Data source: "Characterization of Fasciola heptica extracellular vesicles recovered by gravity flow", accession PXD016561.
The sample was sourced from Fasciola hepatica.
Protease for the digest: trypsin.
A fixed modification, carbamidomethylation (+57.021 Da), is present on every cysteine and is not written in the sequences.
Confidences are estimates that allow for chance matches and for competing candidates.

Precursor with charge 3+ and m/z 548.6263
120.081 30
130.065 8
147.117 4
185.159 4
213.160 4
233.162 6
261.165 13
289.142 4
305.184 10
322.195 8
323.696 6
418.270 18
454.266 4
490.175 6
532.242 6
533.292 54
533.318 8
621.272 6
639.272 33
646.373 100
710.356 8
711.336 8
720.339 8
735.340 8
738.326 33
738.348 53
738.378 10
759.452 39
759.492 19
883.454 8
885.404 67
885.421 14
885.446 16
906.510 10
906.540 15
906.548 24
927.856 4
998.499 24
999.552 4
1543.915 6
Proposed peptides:
1) ALHSDDVFILDLGTK - 99%
Molecular formula: C74H118N18O24 | Calculated monoisotopic mass: 1642.8566 Da | Matched intensity: 67% | Bonds covered: 9 of 14 | Protein match: Actin regulatory protein CAP-G (D915_001001, A0A2H1CU16) | Protein positions: 190-204 | Species: Fasciola hepatica | Measured neutral mass: 1642.857 Da
Identified fragments:
m/z 120.081: immonium F
m/z 147.117: y1+
m/z 305.184: y3+
m/z 322.195: b3+
m/z 323.696: y6++
m/z 418.270: y4+
m/z 533.292: y5+
m/z 621.272: b6-H2O+
m/z 639.272: b6+
m/z 646.373: y6+
m/z 720.339: b7-H2O+
m/z 738.348: b7+
m/z 759.452: y7+
m/z 885.404: b8+
m/z 906.540: y8+
m/z 998.499: b9+